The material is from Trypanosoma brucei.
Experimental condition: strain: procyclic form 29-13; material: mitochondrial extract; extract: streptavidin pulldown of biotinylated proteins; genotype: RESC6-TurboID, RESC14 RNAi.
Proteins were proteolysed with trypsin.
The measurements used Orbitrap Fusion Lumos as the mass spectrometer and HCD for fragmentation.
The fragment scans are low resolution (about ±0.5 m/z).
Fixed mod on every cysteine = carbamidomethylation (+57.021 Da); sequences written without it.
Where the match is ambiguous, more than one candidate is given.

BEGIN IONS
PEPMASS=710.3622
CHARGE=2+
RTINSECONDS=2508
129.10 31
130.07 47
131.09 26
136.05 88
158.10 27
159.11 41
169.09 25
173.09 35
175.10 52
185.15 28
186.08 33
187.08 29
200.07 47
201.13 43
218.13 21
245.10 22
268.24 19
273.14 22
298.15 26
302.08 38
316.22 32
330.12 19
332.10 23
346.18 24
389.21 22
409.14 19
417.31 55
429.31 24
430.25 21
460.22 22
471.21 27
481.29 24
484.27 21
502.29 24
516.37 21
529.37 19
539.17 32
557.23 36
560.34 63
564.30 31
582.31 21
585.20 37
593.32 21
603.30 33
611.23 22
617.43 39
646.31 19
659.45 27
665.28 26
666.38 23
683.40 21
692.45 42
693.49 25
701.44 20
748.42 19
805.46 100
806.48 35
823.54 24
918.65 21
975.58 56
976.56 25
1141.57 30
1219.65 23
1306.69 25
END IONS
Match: ISDEGLGMTVAQAK (confidence 99%)
Modified residues: none
Chemical formula: C59H102N16O22S
Monoisotopic mass: 1418.7075 Da
Precursor mass error: +1.6 ppm
Intensity explained: 33%
Cleavages seen: 12 of 13
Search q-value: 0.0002
From protein: Protein-serine/threonine kinase (TB927.1.1000, Q4GZB8)
Protein positions: 337-350
Organism: Trypanosoma brucei
Neutral mass: 1418.710 Da
Marked peaks: 805.46 -> y8 | 975.58 -> y10 | 417.31 -> y4 | 617.43 -> y6 | 173.09 -> a2 | 806.48 -> y8 M+1 | 316.22 -> b3 | 129.10 -> y1-H2O | 298.15 -> b3-H2O | 976.56 -> y10 M+1 | 1306.69 -> y13 | 346.18 -> y3 | 502.29 -> b5 | 1219.65 -> y12 | 918.65 -> y9 | 516.37 -> y5 | 218.13 -> y2 | 484.27 -> b5-H2O | 701.44 -> prec-H2O²⁺ | 748.42 -> y7